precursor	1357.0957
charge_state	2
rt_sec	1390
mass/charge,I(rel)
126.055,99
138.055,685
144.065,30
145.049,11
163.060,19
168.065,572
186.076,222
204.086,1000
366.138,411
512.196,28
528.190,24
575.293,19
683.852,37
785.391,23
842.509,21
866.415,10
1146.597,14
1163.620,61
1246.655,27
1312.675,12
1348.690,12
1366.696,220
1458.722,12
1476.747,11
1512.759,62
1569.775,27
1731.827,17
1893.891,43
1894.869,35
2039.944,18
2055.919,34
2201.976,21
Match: unknown
Neutral mass: 2712.177 Da

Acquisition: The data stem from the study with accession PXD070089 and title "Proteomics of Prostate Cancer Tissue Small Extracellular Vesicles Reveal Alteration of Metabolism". The sample originates from Mus musculus. The study compares the proteome of small extracellular vesicles isolated from orthotopic prostate tumours in nude mice with those from normal prostate tissue, to find metabolic changes linked to prostate cancer. Tumours came from implanted luciferase-labelled prostate cancer cells, and tissues were harvested after four weeks. Sample details: material: prostate tissue small extracellular vesicles; extract: ultracentrifugation with iodixanol density cushion. The protease used was trypsin. Spectra from Q Exactive HF, fragmentation method HCD.